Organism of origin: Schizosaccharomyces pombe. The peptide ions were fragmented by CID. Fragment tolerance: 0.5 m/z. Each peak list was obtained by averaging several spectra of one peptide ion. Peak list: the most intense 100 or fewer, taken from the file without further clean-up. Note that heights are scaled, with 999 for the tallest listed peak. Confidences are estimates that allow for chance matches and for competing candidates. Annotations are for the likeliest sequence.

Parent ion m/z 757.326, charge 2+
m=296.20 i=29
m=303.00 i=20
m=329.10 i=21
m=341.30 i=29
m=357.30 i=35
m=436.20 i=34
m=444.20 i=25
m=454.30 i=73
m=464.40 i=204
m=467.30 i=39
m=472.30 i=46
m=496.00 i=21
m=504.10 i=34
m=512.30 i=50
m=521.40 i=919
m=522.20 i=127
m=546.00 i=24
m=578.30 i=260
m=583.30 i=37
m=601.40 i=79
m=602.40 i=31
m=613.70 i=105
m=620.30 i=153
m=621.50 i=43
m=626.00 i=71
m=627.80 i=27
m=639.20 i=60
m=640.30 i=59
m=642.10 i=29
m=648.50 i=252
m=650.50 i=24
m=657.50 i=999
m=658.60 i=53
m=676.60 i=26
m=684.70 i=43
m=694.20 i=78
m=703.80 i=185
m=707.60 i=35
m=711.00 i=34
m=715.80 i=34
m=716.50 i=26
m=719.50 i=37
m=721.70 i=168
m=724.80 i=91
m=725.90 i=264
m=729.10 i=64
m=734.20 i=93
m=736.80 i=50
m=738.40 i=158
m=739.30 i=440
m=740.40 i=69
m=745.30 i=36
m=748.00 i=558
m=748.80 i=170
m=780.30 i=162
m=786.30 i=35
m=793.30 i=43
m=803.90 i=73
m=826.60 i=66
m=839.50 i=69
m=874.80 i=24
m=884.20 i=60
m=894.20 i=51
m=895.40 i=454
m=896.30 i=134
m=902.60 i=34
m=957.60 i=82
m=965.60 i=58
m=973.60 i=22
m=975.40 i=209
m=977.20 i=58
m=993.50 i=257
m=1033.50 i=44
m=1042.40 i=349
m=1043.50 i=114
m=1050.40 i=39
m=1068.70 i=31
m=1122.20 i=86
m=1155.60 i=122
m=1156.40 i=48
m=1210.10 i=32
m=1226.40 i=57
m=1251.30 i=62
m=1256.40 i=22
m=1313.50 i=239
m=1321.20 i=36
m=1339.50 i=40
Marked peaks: y3 +C(+57.02)ER (464.40) | y4 +G (521.40) | y5 +V (620.30) | y6 +C(+57.02) (780.30) | y7 +D (895.40) | y8 +M(+15.99) (1042.40) | y9 +L (1155.60) | y9++ (578.30) | y10 +A (1226.40) | y10++ (613.70) | y11 +S (1313.50) | y11++ (657.50) | b5 (472.30) | b7 +M(+15.99)D (734.20) | b9 +C(+57.02)V (993.50) | b10 +G (1050.40) | b12 +C(+57.02)E (1339.50) | y11-H2O++ (648.50) | b4-H2O (341.30) | b5-H2O (454.30) | b6-H2O (601.40) | b7-H2O (716.50) | b9-H2O (975.40) | prec-H2O++ (748.00) | y7 isotope (896.30) | y8 isotope (1043.50) | y9 isotope (1156.40)
Leading candidate: TVSALM(+15.99)DC(+57.02)VGC(+57.02)ER 99%
Modifications: oxidation on M6, carbamidomethylation on C8 and carbamidomethylation on C11; Molecular formula: C58H100N18O23S3; Monoisotopic mass: 1512.6371 Da; Explained intensity: 61%; Protein's organism: Schizosaccharomyces pombe; Order not fixed by the main ion series: T1-V2, C11-E12